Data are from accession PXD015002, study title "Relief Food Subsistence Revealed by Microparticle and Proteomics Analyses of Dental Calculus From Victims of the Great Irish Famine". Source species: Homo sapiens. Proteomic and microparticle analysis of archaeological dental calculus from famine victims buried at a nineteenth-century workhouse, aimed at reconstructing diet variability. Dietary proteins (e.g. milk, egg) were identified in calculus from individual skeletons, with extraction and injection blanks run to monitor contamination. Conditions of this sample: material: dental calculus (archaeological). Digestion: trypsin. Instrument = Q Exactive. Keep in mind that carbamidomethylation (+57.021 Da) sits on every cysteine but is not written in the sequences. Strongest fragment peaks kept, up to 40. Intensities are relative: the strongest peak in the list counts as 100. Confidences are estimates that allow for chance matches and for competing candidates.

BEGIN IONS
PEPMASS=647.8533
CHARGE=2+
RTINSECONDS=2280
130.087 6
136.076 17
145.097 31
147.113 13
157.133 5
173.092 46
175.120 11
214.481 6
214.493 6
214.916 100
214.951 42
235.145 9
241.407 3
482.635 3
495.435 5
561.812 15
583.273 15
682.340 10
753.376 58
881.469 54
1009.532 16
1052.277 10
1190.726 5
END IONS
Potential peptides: {"TAIQKAVSEGYK": "almost certain"}
Intensity explained: 58%
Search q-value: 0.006
Protein match: Cytidine deaminase (CDA, P32320)
Position in protein: 69-80
Organism: Homo sapiens
Order not fixed by the main ion series: T1-A2, S8-Y11
Fragment ions:
130.09 y(1)-NH3
136.08 imm(Y)
145.10 a(2)
147.11 y(1)
173.09 b(2)
561.81 y(10)²⁺
583.27 y(5)
682.34 y(6)
753.38 y(7)
881.47 y(8)
1009.53 y(9)